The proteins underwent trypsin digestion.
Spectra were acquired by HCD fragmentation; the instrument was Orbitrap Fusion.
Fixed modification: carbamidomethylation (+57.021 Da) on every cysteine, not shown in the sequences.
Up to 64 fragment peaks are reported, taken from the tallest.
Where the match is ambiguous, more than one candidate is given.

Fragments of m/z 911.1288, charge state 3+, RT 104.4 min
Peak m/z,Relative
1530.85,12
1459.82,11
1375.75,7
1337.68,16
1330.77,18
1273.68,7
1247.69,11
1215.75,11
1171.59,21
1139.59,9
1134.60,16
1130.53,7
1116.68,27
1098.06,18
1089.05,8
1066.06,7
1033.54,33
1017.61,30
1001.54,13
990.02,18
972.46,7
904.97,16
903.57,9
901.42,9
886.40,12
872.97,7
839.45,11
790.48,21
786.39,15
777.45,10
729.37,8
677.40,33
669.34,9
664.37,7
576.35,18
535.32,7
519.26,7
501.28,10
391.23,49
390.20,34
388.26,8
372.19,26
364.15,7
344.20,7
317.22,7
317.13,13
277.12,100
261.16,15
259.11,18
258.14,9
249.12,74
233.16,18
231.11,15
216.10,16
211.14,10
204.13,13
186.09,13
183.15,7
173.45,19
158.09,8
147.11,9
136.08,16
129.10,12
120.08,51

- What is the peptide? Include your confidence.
  EFLFESGLMM[+15.9949]AEDVVNLITGKPFK, strong

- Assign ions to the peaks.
  y(1) = 147.11 | y(3) = 391.23 | y(5) = 576.35 | y(6) = 677.40 | y(7) = 790.48 | y(8) = 903.57 | y(9) = 1017.61 | y(10) = 1116.68 | y(11) = 1215.75 | y(12) = 1330.77 | y(13) = 1459.82 | y(14) = 1530.85 | y(15)^2+ = 839.45 | y(16)^2+ = 904.97 | y(18)^2+ = 990.02 | y(19)^2+ = 1033.54 | y(20)^2+ = 1098.06 | y(21)^2+ = 1171.59 | b(2) = 277.12 | b(3) = 390.20 | y(1)-H2O = 129.10 | y(16)-CH4SO^2+ = 872.97 | y(19)-CH4SO^2+ = 1001.54 | y(20)-CH4SO^2+ = 1066.06 | y(20)-H2O^2+ = 1089.05 | y(21)-CH4SO^2+ = 1139.59 | b(2)-H2O = 259.11 | b(3)-H2O = 372.19 | b(4)-H2O = 519.26 | a(2) = 249.12 | internal-FL-CO = 233.16 | internal-SGL = 258.14 | internal-FL = 261.16 | internal-FES = 364.15 | Imm-F = 120.08